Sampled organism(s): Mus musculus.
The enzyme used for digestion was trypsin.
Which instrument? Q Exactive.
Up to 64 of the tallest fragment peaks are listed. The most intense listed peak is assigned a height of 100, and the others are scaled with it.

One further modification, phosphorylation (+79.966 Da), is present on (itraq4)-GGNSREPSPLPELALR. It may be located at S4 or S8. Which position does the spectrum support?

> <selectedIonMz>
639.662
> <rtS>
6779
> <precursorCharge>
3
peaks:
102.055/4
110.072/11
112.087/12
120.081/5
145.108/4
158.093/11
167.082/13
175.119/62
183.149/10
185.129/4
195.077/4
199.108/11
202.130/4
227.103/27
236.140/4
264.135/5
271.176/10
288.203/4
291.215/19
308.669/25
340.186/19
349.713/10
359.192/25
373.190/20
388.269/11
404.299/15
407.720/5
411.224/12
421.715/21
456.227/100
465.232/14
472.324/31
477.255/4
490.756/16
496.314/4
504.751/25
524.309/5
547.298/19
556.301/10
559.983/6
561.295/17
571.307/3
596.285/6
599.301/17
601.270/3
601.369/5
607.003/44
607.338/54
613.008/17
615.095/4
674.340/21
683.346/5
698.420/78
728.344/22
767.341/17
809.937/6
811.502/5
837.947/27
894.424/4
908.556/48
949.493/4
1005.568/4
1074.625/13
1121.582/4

b5 2+ at 308.669 and b7 2+ at 421.715: consistent with S8, not with S4. The site of modification is S8; the peptide is (itraq4)-GGNSREPS(ph)PLPELALR.

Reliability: very high
Fragment matches:
102.055  E immonium
112.087  R-NH3 immonium
145.108  intact tag
158.093  y1-NH3
175.119  y1
185.129  internal-LA
199.108  internal-EP-CO
202.130  b1
227.103  internal-EP
271.176  y2-NH3
288.203  y2
308.669  b5 2+
340.186  internal-LPE
349.713  y6 2+
411.224  internal-PELA
421.715  b7 2+
456.227  b8-H3PO4 2+
472.324  y4
504.751  b9-H3PO4 2+
524.309  internal-PELAL
561.295  b10-H3PO4 2+
599.301  b5-NH3
601.369  y5
607.003  precursor-H3PO4 3+
607.338  precursor-H3PO4 3+ M+1
674.340  b12-H3PO4 2+
698.420  y6
728.344  b6-NH3
811.502  y7
908.556  y8
1074.625  y10-H3PO4
1121.582  b10-H3PO4